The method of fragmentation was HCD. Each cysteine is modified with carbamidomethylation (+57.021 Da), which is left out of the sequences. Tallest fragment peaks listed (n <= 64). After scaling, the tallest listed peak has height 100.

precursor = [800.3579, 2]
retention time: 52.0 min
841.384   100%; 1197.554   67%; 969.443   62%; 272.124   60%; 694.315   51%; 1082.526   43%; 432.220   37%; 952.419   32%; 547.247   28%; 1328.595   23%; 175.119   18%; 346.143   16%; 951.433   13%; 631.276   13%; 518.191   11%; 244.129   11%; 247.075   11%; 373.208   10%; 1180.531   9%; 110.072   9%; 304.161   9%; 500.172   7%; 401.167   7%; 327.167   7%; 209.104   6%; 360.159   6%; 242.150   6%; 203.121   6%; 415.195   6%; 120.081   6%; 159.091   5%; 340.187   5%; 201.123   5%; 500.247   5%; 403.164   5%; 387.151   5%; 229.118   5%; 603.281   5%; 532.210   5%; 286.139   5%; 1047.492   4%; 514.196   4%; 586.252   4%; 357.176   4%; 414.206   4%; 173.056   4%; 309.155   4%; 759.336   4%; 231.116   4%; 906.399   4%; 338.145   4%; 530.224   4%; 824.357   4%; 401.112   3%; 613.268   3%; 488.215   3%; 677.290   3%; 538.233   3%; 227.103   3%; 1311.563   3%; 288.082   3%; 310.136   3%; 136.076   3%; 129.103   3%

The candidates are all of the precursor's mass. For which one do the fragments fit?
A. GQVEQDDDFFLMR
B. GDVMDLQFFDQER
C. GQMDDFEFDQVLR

Candidate B.

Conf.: very high
Ions assigned: imm F (120.081), b2 (173.056), y1 (175.119), int DL-CO (201.123), int VM-CO (203.121), int DL (229.118), int VM (231.116), int LQ (242.150), a3 (244.129), int MD (247.075), b3 (272.124), y2 (304.161), int DVM (346.143), int DLQ (357.176), int MDL (360.159), b4 (403.164), y3-H2O (414.206), y3-NH3 (415.195), y3 (432.220), int MDLQ (488.215), b5 (518.191), y4-NH3 (530.224), int QFFD (538.233), y4 (547.247), a6 (603.281), b6-H2O (613.268), b6 (631.276), y5-NH3 (677.290), y5 (694.315), b7 (759.336), y6-NH3 (824.357), y6 (841.384), b8 (906.399), y7-H2O (951.433), y7-NH3 (952.419), y7 (969.443), y8 (1082.526), y9-NH3 (1180.531), y9 (1197.554), y10-NH3 (1311.563), y10 (1328.595)